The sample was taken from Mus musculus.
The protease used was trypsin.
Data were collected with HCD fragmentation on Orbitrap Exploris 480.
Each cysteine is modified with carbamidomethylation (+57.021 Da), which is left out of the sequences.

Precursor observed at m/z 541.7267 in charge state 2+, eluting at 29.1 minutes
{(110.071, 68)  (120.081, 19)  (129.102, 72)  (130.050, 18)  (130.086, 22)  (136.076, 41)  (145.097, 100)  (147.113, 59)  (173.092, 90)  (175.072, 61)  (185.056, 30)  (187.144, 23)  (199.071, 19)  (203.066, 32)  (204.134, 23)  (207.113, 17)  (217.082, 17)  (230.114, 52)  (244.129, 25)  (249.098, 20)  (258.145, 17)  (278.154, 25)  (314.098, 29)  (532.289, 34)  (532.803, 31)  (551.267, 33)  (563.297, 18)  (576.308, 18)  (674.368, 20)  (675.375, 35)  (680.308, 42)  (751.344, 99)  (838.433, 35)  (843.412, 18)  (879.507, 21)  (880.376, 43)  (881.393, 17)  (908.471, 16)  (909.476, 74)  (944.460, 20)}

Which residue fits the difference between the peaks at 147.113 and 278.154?
The distance between the peaks is 131.041, which fits the residue mass of methionine (M), 131.040.

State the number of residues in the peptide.
9 residues in total.

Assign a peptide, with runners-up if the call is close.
{"DSEAESWMK": 0.99}

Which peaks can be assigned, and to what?
129.10 -> y1-H2O; 130.09 -> y1-NH3; 147.11 -> y1; 175.07 -> a2; 185.06 -> b2-H2O; 203.07 -> b2; 278.15 -> y2; 314.10 -> b3-H2O; 551.27 -> y4; 680.31 -> y5; 751.34 -> y6

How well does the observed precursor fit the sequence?
The calculated value is m/z 541.7266, and the resulting error is +0.2 ppm.

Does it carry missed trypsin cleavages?
The peptide contains none.

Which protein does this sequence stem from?
Protein O-mannosyl-transferase TMTC3 (Tmtc3, Q8BRH0), residues 689 to 697.

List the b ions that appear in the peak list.
b2.